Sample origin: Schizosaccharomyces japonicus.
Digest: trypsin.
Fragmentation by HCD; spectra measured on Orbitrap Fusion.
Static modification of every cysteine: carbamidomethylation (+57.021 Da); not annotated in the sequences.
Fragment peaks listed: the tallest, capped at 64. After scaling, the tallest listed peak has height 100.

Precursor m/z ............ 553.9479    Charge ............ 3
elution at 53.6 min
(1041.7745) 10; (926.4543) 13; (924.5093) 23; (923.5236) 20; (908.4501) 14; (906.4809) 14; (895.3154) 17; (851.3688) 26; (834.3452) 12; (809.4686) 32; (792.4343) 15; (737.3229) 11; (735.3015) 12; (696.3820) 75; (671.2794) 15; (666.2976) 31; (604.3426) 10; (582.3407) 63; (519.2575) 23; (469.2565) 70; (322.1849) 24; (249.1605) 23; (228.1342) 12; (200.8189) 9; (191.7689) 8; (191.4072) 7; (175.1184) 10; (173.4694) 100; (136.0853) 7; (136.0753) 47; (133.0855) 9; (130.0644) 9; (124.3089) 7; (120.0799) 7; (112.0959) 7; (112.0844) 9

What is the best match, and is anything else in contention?
LYQNM(+15.99)ANLNLFFR, almost certain

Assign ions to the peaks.
F immonium (120.0799) | Y immonium (136.0753) | y1 (175.1184) | int(NL) (228.1342) | a2 (249.1605) | y2 (322.1849) | y3 (469.2565) | b4 (519.2575) | y4 (582.3407) | b5 (666.2976) | y5 (696.3820) | b6 (737.3229) | y6-NH3 (792.4343) | y6 (809.4686) | b7-NH3 (834.3452) | b7 (851.3688) | y7-NH3 (906.4809) | y7 (923.5236)

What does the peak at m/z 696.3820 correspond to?
The ion y5 accounts for m/z 696.3820: the last 5 residues (NLFFR), charge 1+.

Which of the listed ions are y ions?
y1, y2, y3, y4, y5, y6 and y7.

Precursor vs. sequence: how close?
Calc. m/z 553.9486, error -1.2 ppm.

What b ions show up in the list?
b4, b5, b6 and b7.